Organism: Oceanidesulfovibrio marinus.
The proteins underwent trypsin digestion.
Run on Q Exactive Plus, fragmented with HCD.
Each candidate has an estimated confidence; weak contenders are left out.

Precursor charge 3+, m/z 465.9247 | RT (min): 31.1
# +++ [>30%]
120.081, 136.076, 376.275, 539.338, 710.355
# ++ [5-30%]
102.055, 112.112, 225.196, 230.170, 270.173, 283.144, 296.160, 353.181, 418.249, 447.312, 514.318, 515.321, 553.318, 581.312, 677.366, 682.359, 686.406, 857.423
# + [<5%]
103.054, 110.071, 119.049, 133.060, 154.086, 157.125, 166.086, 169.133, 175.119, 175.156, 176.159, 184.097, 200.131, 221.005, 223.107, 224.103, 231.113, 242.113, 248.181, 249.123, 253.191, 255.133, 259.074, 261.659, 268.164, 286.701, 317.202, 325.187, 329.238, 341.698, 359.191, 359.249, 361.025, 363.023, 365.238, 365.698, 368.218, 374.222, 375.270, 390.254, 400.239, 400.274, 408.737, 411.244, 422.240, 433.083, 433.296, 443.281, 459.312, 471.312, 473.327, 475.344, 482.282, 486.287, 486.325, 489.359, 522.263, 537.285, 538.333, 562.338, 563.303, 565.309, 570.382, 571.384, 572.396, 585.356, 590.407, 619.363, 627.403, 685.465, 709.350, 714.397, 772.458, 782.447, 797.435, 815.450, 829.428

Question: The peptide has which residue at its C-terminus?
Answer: Lysine [K].

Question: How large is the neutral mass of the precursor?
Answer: 1394.752 Da [(m/z − 1.00728) × 3].

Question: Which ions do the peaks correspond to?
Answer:
imm E: 102.055
imm F: 120.081
imm Y: 136.076
whole tag: 230.170
y2-NH3(2+): 261.659
y2(2+): 270.173
b1: 317.202
y1-NH3: 359.249
y1: 376.275
a2: 390.254
b2-H2O: 400.239
b2: 418.249
y2: 539.338
a3: 553.318
b3-H2O: 563.303
b3: 581.312
a4: 682.359
y3: 686.406
b4: 710.355
y4-H2O: 797.435
y4: 815.450
a5: 829.428
b5: 857.423

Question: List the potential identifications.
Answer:
#1 [+229.1629]-STYEFYK[+229.1629]: 0.99

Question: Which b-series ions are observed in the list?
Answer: b1, b2, b3, b4 and b5.

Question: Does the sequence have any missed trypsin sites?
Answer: Zero.

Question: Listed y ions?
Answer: y1, y2, y3 and y4.